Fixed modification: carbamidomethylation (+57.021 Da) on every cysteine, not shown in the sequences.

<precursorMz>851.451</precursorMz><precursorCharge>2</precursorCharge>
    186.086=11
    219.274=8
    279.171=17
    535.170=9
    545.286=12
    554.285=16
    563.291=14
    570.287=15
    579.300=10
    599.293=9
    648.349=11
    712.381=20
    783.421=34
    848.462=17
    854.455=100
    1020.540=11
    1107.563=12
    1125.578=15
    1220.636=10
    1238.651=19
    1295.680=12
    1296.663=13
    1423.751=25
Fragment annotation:
279.171	y2 +LF
848.462	y8
599.293	b5
712.381	b6 +I
783.421	b7 +A
854.455	b8 +A
1125.578	b11 +PSS
563.291	b11²⁺
1238.651	b12 +L
1295.680	b13 +G
648.349	b13²⁺
1423.751	b14 +Q
1020.540	b10-H2O
1107.563	b11-H2O
554.285	b11-H2O²⁺
1220.636	b12-H2O
186.086	internal QG
570.287	internal PSSLGQ
Putative peptide: YLQGHIAAPSSLGQLF, near certain
Formula: C79H120N20O22; Matched intensity: 88%; Bonds covered: 8 of 15; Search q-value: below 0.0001; Precursor neutral mass: 1700.887 Da

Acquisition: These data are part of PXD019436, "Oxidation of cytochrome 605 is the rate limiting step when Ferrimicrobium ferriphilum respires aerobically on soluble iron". Taxonomy: Ferrimicrobium acidiphilum DSM 19497. Conditions of this sample: strain: DSM 19497; material: cells. The digest was prepared with trypsin. Acquisition details: instrument Orbitrap Fusion, fragmentation HCD.